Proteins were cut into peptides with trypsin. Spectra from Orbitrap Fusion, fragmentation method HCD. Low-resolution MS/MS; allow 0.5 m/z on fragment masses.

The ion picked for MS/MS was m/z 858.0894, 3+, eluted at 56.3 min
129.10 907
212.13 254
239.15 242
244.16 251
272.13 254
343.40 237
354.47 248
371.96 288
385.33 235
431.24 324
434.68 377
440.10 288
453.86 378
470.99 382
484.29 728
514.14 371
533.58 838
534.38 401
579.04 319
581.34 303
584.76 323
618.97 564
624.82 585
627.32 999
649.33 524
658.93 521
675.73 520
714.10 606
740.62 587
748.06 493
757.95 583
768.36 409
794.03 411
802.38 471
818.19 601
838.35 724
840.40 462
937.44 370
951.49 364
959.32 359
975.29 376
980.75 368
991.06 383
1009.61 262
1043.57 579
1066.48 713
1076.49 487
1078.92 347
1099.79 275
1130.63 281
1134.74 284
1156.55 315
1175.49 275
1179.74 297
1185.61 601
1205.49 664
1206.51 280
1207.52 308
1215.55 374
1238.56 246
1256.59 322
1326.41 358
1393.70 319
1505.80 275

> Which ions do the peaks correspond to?
431.24 y3; 514.14 b4; 579.04 y15³⁺; 627.32 b5; 649.33 y17³⁺; 768.36 y20³⁺; 838.35 b7; 951.49 b8; 975.29 y8; 1066.48 b9; 1076.49 y9; 1205.49 y10; 1206.51 y10 iso1; 1238.56 b11

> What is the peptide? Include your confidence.
- IREDLPNLDATEETDQISTHFK: 99%

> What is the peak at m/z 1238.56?
It is b11 at m/z 1238.56: the first 11 residues (IREDLPNLDAT), charge 1+.

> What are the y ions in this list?
y3, y8, y9, y10, y15, y17 and y20.

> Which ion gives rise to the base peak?
At m/z 627.32: b5, corresponding to the first 5 residues (IREDL), charge 1+.

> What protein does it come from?
Vacuolar protein sorting-associated protein 35 (vps35.S, Q5FWV1), residues 750 to 771.